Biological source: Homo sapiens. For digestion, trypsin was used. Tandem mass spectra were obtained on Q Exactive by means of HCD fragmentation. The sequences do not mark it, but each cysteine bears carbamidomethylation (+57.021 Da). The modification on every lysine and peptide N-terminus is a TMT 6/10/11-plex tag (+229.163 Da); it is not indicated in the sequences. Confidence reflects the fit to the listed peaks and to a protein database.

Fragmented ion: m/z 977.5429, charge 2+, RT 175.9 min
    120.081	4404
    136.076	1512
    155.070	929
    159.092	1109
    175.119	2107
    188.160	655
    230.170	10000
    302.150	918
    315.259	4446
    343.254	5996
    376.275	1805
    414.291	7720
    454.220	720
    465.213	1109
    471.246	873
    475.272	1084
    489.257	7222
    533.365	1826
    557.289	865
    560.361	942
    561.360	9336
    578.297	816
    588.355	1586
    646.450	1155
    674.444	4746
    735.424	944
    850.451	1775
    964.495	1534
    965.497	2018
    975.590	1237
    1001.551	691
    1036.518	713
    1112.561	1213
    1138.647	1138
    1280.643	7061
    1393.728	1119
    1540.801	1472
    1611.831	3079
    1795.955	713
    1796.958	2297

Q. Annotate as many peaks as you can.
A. 120.081 = imm(F), 136.076 = imm(Y), 159.092 = imm(W), 175.119 = y1, 230.170 = tag ion, 302.150 = PFG internal, 315.259 = a1, 343.254 = b1, 414.291 = b2, 465.213 = PFGY internal, 471.246 = y3-18, 489.257 = y3, 533.365 = a3, 561.360 = b3, 578.297 = PFGYL internal, 646.450 = a4, 674.444 = b4, 975.590 = b7, 1036.518 = y8, 1138.647 = b8, 1280.643 = y10, 1393.728 = y11, 1540.801 = y12, 1611.831 = y13

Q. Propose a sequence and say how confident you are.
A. IAFLPFGYLVDQWR
Confidence in the match: 0.99

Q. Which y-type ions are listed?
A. y1, y3, y8, y10, y11, y12 and y13.

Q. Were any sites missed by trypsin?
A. No.

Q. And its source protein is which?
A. Angiotensin-converting enzyme (ACE, P12821), residues 462 to 475.